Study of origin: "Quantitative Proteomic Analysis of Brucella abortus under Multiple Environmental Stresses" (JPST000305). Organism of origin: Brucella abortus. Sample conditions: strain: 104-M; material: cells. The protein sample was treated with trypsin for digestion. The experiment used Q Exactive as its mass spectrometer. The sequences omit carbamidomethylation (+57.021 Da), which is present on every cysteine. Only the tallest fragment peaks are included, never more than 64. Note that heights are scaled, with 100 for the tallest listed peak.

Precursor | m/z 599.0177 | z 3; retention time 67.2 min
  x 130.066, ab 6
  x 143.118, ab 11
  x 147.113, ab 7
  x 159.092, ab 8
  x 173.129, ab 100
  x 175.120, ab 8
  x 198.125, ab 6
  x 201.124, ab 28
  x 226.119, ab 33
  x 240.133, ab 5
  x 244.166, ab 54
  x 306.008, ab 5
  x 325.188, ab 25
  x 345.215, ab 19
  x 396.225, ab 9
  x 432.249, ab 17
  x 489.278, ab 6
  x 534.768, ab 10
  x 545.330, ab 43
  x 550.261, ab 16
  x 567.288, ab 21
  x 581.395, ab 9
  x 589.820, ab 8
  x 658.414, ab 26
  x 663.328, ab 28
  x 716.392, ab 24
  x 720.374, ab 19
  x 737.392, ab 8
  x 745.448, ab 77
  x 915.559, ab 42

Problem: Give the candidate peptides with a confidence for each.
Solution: SIPQVANGLGISILSTPK, probability 0.99

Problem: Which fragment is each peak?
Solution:
y1	147.113
y2	244.166
y3	345.215
y4	432.249
y5	545.330
y6	658.414
y7	745.448
y9	915.559
b2	201.124
a2	173.129
internal PQ-CO	198.125
internal PQ	226.119
internal PQV	325.188
internal PQVA	396.225
internal PQVANG	567.288

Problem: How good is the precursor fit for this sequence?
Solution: The mass error is +3.4 ppm, as the calculated m/z is 599.0156.

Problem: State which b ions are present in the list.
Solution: b2.

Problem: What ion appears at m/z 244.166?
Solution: Ion: y2. m/z: 244.166. Corresponds to the last 2 residues (PK), charge 1+.